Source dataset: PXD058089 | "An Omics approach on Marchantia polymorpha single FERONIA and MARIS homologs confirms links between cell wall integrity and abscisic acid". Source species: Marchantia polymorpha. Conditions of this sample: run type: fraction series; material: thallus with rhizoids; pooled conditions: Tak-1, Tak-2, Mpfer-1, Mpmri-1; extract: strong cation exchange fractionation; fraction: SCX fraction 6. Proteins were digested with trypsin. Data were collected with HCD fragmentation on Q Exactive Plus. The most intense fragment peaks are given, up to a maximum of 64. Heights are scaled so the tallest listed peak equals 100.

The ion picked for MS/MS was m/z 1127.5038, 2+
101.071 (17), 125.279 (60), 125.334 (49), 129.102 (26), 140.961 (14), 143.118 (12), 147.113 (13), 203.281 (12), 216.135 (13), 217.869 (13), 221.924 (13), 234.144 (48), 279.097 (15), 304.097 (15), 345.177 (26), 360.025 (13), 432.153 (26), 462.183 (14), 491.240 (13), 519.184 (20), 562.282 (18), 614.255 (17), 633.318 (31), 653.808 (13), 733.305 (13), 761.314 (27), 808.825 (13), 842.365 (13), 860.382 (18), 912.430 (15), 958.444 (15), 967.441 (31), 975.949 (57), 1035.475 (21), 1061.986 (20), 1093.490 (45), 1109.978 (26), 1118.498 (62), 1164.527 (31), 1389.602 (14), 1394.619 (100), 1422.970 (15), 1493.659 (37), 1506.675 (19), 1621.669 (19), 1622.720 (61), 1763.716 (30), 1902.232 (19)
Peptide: MGDQSIEVTEEMRDAAQESK
Confidence: 99%
Formula: C89H148N26O38S2; Calculated monoisotopic mass: 2252.9889 Da; Residues the ladder does not order: G2-D3, T9-E10, M12-R13, Q17-E18
Fragment ions: 1394.619: y12 | 1118.498: precursor-H2O^2 | 1622.720: y14 | 975.949: y17^2 | 234.144: y2 | 967.441: y17-NH3^2 | 1164.527: y10 | 633.318: y6 | 761.314: b7 | 345.177: y3-H2O | 129.102: y1-H2O | 432.153: b4 | 1035.475: y9 | 519.184: b5 | 1061.986: y19^2 | 1621.669: b14 | 1506.675: b13 | 860.382: b8 | 562.282: y5 | 614.255: b6-H2O | 101.071: immonium Q | 304.097: b3 | 147.113: y1 | 491.240: y4 | 842.365: b8-H2O | 216.135: y2-H2O